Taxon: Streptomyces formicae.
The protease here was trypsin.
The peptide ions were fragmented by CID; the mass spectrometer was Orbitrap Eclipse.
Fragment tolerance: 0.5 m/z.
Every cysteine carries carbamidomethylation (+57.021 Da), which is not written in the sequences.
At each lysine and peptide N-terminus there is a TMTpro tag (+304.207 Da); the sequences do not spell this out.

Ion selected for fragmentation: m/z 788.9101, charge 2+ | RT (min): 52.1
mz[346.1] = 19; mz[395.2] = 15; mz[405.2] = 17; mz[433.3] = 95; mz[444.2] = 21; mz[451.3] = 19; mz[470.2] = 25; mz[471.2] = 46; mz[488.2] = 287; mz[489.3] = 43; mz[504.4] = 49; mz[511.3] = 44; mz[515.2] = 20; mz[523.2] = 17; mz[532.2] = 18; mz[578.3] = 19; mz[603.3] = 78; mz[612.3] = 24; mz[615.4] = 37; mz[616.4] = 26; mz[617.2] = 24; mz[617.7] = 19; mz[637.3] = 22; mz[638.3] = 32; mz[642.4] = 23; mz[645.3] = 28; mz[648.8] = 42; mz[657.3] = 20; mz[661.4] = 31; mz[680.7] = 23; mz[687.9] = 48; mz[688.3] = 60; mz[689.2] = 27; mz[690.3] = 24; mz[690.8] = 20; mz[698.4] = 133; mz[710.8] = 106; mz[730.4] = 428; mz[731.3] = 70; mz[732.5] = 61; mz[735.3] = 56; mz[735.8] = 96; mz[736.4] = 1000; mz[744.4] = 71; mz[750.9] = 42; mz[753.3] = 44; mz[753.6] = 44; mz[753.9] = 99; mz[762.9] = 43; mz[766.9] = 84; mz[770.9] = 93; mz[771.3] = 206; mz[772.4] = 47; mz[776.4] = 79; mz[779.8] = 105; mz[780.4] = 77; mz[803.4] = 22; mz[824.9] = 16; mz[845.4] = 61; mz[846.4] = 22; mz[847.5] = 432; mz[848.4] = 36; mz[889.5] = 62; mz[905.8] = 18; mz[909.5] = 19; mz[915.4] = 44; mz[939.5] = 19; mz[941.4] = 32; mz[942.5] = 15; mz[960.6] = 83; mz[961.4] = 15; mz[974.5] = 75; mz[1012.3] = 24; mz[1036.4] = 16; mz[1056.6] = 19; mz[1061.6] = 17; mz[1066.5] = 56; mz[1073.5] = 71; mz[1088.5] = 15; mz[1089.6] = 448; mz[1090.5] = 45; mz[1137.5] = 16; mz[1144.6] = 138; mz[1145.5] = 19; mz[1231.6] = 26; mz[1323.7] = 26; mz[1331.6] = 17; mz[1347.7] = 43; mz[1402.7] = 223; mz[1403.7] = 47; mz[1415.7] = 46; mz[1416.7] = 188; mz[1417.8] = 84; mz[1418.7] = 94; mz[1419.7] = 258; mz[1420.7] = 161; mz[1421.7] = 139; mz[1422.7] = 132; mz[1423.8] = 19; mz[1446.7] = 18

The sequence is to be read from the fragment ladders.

The precursor is at m/z 788.9101, its charge is 2+, and its neutral mass is 1575.806 Da.

y series, C-terminal residue first, counted from water plus a proton (19.018):
y? 488.2: +469.2 = a gap (residues unknown)
y? 730.4: +242.2 = possibly E + L/I, or N + Q (order not shown)
y? 845.4: +115.0 = D
y? 974.5: +129.1 = E
y? 1073.5: +99.0 = V
y? 1144.6: +71.1 = A
What is left from the last y ion to MH+: 432.2 = Q with the terminal +304.21

Take a proton (1.007) as the start and read the b series from the N-terminus:
b1 433.3: +432.3 = Q with the terminal +304.21
b2 504.4: +71.1 = A
b3 603.3: +98.9 = V
b5 847.5: +244.2 = possibly D + E, or F + P, or L/I + M, or M(+15.99) + P (order not shown)
b6 960.6: +113.1 = L/I
b7 1089.6: +129.0 = E
b? 1402.7: +313.1 = a gap (residues unknown)
From the final b ion to the whole peptide (MH+ minus water): 156.1 = R

Combined: QAVEDLE[gap 313.1]R. These steps give only the mass of each gap. Any L could be I.

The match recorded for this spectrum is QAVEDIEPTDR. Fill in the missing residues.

PTD accounts for the 313.1 gap (calc. 313.127).
Its calculated mass is 1575.807 Da, and the precursor gives 1575.806.

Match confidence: near certain
Fragment assignments: 1089.6 = b7 | 847.5 = b5 | 730.4 = y6 | 488.2 = y4 | 1402.7 = b10 | 1144.6 = y10 | 779.8 = parent-H2O^2 | 433.3 = b1 | 960.6 = b6 | 603.3 = b3 | 974.5 = y8 | 1073.5 = y9 | 731.3 = y6 13C | 845.4 = y7 | 504.4 = b2 | 1403.7 = b10 13C | 471.2 = y4-NH3 | 1090.5 = b7 13C | 489.3 = y4 13C | 848.4 = b5 13C | 470.2 = y4-H2O | 846.4 = y7 13C | 1145.5 = y10 13C | 961.4 = b6 13C